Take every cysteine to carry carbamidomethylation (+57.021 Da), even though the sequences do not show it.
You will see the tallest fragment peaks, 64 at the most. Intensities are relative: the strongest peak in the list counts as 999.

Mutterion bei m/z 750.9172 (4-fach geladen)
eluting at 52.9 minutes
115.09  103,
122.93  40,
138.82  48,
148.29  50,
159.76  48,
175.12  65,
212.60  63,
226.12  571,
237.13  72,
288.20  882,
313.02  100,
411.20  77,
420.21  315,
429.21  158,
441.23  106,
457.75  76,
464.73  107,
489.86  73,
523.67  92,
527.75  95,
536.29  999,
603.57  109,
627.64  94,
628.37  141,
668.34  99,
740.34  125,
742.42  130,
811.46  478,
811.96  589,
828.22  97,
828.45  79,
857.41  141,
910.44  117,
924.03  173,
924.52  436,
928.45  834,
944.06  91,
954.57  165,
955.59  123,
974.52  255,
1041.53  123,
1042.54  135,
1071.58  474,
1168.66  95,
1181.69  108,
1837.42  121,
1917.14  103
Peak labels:
175.12 y1
288.20 y2
628.37 y5
742.42 y6
954.57 y8
1181.69 y10
811.46 y14²⁺
924.03 y16²⁺
237.13 b2
857.41 b8
429.21 b8²⁺
928.45 b9
464.73 b9²⁺
1041.53 b10
740.34 b7-H2O
420.21 b8-H2O²⁺
910.44 b9-H2O
226.12 int PQ
441.23 int PTEI
811.96 y14²⁺ isotope
1042.54 b10 isotope
Shortlist: {"VHTSTMTVAILPQPTEINLVINPKDLR": "90%"}
Chemical formula: C133H226N36O40S; Calculated mass: 2999.6478 Da; Cleavages seen: 12 of 26; Protein: Peptide chain release factor 1-like, mitochondrial (MTRF1L, Q9UGC7); Species: Homo sapiens

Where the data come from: Species of origin: Homo sapiens. The protein sample was treated with trypsin for digestion. Fragmentation was carried out by HCD.